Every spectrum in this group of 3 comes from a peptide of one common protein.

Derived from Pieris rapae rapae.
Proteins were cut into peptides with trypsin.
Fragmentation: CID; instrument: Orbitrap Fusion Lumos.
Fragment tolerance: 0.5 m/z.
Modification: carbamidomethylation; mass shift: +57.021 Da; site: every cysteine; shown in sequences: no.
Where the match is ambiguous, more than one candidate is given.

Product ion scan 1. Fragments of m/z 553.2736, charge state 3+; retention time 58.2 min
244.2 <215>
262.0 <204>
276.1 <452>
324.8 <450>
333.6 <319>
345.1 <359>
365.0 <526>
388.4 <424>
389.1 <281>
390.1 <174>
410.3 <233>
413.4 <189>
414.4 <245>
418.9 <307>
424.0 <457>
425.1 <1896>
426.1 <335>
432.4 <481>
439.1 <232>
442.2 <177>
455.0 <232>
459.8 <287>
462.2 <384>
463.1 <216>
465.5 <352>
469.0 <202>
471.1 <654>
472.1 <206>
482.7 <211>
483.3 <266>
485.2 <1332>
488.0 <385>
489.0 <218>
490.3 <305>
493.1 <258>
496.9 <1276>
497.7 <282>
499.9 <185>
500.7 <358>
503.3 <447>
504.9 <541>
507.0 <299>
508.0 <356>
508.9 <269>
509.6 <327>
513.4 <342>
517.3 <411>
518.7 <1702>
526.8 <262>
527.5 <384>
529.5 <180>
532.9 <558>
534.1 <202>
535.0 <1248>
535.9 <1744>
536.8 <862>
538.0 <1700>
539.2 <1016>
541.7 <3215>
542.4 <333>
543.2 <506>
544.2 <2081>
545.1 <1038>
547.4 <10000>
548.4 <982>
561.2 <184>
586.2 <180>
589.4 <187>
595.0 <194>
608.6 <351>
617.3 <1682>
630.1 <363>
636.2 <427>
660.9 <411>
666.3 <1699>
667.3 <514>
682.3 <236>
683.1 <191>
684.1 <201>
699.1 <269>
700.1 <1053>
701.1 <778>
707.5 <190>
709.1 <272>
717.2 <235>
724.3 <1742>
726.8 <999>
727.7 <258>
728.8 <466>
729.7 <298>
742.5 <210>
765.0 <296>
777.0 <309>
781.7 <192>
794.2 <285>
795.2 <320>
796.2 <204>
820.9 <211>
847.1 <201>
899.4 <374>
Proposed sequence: QDRPGYFQQLSYR
Match confidence: very strong, 99%
Fragment matches: 425.1 y3, 426.1 y3 isotope, 496.9 b8++ or b4, 538.0 y4, 547.4 parent-H2O+++, 617.3 b10++, 666.3 y5, 667.3 y5 isotope, 717.2 b6, 794.2 y6

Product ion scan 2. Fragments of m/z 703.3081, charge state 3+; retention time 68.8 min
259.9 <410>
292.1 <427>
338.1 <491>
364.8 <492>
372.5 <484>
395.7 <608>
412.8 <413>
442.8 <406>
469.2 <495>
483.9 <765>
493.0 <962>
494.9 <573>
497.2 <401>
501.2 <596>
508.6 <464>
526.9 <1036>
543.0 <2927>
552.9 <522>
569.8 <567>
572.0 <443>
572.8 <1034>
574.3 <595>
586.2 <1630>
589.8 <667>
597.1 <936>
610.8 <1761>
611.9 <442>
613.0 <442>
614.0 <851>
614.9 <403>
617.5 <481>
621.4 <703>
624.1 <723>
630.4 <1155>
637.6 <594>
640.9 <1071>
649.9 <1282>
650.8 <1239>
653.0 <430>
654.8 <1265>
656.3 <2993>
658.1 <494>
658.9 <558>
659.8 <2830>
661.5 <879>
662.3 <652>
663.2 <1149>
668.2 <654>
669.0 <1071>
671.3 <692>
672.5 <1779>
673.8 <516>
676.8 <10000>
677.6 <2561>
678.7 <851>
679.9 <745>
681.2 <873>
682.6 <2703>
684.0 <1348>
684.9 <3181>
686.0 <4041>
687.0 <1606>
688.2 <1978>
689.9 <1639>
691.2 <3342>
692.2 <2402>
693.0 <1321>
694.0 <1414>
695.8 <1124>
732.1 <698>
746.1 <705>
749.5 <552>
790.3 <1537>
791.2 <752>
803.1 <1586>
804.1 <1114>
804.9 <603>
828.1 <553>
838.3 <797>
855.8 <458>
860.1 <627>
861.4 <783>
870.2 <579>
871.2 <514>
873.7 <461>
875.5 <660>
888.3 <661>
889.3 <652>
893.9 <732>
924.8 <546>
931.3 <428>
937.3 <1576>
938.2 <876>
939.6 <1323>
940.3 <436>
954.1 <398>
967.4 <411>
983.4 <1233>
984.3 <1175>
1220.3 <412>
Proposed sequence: AASCINRDPWFCEYYR
Match confidence: very strong, 99%
Fragment matches: 338.1 y2, 501.2 y3, 586.2 b10++, 610.8 y8++, 630.4 y4, 656.3 y14+++, 668.2 y9++, 790.3 y5, 791.2 y5 isotope, 860.1 y12++, 888.3 b8, 937.3 y6, 938.2 y6 isotope, 983.4 y14++

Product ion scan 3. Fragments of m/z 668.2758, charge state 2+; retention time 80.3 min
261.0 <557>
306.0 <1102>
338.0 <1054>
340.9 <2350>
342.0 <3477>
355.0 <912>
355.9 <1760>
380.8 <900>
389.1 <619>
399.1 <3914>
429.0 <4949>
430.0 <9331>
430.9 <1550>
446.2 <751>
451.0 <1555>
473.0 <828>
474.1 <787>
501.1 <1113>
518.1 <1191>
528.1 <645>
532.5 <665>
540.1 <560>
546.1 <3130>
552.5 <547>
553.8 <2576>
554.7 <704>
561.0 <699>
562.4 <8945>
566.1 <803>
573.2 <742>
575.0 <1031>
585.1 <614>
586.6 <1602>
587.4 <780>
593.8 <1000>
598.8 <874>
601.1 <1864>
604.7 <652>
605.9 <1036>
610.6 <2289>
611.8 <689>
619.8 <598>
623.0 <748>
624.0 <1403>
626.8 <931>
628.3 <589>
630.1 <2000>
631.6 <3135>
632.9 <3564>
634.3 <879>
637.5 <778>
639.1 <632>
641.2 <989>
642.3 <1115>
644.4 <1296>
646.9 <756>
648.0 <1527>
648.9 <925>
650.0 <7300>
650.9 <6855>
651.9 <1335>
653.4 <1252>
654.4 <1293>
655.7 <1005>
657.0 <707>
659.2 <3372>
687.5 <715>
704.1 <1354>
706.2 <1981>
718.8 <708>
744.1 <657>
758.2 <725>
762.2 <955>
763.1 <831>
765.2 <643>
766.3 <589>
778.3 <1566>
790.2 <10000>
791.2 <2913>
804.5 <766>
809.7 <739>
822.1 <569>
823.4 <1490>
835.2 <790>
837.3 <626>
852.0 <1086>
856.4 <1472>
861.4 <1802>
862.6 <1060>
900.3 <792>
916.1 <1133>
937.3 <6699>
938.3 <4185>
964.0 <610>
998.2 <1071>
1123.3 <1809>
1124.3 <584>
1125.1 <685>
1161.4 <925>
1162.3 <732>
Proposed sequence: DPWFCEYYR
Match confidence: very strong, 99%
Fragment matches: 338.0 y2, 399.1 b3, 501.1 y3, 528.1 b4-H2O, 546.1 b4, 562.4 y7++, 630.1 y4, 659.2 parent-H2O++, 706.2 b5, 790.2 y5, 791.2 y5 isotope, 835.2 b6, 937.3 y6, 938.3 y6 isotope, 998.2 b7, 1123.3 y7, 1124.3 y7 isotope, 1161.4 b8, 1162.3 b8 isotope

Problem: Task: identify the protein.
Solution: Hexosyltransferase (PIBRA_LOCUS4268, A0A9P0T7S5, Pieris brassicae).

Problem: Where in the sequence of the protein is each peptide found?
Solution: AASCINRDPWFCEYYR (457-472), DPWFCEYYR (464-472), QDRPGYFQQLSYR (490-502).

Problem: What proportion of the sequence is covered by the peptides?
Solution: 29 of 571 amino acid residues (5%).